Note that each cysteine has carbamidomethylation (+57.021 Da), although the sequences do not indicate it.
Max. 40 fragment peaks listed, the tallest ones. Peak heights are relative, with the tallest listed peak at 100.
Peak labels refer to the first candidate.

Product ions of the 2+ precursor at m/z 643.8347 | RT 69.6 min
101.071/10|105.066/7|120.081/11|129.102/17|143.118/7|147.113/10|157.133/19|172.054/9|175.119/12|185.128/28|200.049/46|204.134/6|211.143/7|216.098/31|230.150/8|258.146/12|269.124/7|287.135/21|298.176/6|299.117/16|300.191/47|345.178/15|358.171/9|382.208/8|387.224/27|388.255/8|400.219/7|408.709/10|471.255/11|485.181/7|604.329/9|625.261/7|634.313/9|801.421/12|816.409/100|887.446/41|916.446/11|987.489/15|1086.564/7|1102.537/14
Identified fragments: y8 at 816.409, y9 at 887.446, int(SQ) at 216.098, b2 at 185.128, int(ASQ) at 287.135, a2 at 157.133, y1-H2O at 129.102, y11 at 1102.537, b5 at 471.255, y8^2 at 408.709, y1 at 147.113, imm. Q at 101.071, y6 at 604.329, int(ASQA) at 358.171, y4 at 388.255, b4-H2O at 382.208, b4 at 400.219, int(ASQ-H2O) at 269.124
Interpretation: LASQAPDTDGALK, 0.99
PTMs: none; Monoisotopic mass: 1285.6514 Da; Precursor error: +2.7 ppm; Matched intensity: 54%; Backbone bonds with an ion: 6 of 12; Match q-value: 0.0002; Measured neutral mass: 1285.655 Da; Order not shown by the fragments: L1-A2, S3-Q4, P6-D7, T8-D9, G10-L12

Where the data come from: Conditions of this sample: organism: Synechococcus; treatment: uninfected. Proteins were digested with trypsin. Recorded with HCD fragmentation (instrument: Q Exactive).